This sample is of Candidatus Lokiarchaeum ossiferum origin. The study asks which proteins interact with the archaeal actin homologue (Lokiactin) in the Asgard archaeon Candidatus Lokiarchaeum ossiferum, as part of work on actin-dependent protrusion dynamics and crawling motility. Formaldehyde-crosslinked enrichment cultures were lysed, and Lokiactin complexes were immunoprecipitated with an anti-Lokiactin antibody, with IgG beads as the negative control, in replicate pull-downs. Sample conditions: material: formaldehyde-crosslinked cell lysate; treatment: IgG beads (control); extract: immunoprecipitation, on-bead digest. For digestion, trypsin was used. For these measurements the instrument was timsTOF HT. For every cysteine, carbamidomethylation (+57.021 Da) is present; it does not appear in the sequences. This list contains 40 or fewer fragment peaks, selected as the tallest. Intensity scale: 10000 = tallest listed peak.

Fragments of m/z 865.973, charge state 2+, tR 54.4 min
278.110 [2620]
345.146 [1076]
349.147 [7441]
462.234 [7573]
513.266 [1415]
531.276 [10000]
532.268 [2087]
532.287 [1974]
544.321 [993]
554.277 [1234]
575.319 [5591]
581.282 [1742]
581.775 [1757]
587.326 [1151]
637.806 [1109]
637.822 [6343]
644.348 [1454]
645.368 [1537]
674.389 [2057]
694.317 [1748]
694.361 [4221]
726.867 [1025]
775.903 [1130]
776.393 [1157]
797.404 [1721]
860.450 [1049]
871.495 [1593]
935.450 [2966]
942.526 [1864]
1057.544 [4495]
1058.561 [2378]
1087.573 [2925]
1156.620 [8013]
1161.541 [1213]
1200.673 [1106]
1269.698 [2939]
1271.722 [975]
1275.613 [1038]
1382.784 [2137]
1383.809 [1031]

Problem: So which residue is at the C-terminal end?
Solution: The residue is lysine (K).

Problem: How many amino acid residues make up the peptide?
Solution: Number of residues: 16.

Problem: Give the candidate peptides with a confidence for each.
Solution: NYAIIVDANLLPTEGK
How sure: 99%
Competing matches: none found

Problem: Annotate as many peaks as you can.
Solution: 531.276 is y5, 1156.620 is y11, 462.234 is b4, 349.147 is b3, 575.319 is b5, 1057.544 is y10, 1269.698 is y12, 1087.573 is b10, 278.110 is b2, 1382.784 is y13, 674.389 is b6, 942.526 is y9, 871.495 is y8, 513.266 is y5-H2O, 1200.673 is b11, 860.450 is b8

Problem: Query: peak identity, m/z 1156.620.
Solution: The peak at m/z 1156.620 belongs to y11, i.e. the last 11 residues (VDANLLPTEGK), charge 1+.